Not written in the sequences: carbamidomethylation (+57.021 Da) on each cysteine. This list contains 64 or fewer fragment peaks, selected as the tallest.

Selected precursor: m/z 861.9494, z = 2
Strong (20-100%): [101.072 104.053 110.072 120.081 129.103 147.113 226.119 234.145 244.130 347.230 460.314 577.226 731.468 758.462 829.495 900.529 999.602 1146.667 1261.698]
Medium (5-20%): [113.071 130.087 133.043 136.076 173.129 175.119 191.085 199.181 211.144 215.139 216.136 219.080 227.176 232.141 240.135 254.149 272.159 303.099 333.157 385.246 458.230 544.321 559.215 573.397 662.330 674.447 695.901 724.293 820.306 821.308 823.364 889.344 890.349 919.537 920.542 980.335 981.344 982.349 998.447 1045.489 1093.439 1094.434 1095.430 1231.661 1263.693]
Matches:
1. SMDKDFVAATIQAIGR, firm, 99%
Share of listed intensity explained: 42%
Source protein: AP-3 complex subunit beta-2 (AP3B2, Q13367)
Position in protein: 420-435
Protein's organism: Homo sapiens
Observed mass: 1721.884 Da
Order not shown by the fragments: S1-M2, D3-K4, T10-I11, Q12-I14
Peak annotations: 900.529 [y9], 999.602 [y10], 1261.698 [y12], 1146.667 [y11], 120.081 [Imm-F], 829.495 [y8], 577.226 [b5], 244.130 [int(AAT)], 104.053 [Imm-M], 101.072 [Imm-Q], 226.119 [int(AAT-18)], 758.462 [y7], 724.293 [b6], 823.364 [b7], 559.215 [b5-18], 232.141 [y2], 191.085 [a2], 175.119 [y1], 544.321 [y5], 219.080 [b2]
Looks chimeric with: KEAESCDCLQGFQLTHSLGGGTGSGMGTLLISK (4+), giving 147.113 [y1], 234.145 [y2], 347.230 [y3], 460.314 [y4], 573.397 [y5], 674.447 [y6], 731.468 [y7], 1093.439 [b9]

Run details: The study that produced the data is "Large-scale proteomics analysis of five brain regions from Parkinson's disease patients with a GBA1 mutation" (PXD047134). Species of origin: Homo sapiens. Experimental condition: material: brain tissue; clinical group: idiopathic Parkinson's disease. Proteolytic enzyme: trypsin. Acquired on Q Exactive HF with HCD.